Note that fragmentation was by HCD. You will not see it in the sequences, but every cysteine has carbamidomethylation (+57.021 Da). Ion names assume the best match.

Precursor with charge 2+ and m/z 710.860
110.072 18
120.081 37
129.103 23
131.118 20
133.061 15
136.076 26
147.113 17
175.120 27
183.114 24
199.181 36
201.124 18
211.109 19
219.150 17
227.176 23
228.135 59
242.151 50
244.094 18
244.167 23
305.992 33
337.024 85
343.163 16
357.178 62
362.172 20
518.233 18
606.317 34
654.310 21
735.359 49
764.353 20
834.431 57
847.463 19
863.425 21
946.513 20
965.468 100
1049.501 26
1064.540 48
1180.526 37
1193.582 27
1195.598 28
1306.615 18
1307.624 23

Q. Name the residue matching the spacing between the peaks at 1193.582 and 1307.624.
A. The gap equals 114.042 and corresponds to asparagine (N), which has a residue mass of 114.043.

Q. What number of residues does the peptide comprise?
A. Length: 11 residues.

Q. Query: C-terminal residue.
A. The residue is arginine (R).

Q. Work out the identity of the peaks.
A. {"175.120": "y1 +R", "606.317": "y4 +HFF", "735.359": "y5 +E", "834.431": "y6 +V", "965.468": "y7 +M", "1064.540": "y8 +V", "1193.582": "y9 +E", "1307.624": "y10 +N", "654.310": "y10²⁺", "228.135": "b2 +LN", "357.178": "b3 +E", "211.109": "b2-NH3", "244.094": "int. NE", "343.163": "int. NEV", "110.072": "Imm-H", "120.081": "Imm-F"}

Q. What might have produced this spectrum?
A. LNEVMVEHFFR
Estimated probability: 0.99

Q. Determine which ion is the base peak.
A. Peak at m/z 965.468, assigned y7: the last 7 residues (MVEHFFR), charge 1+.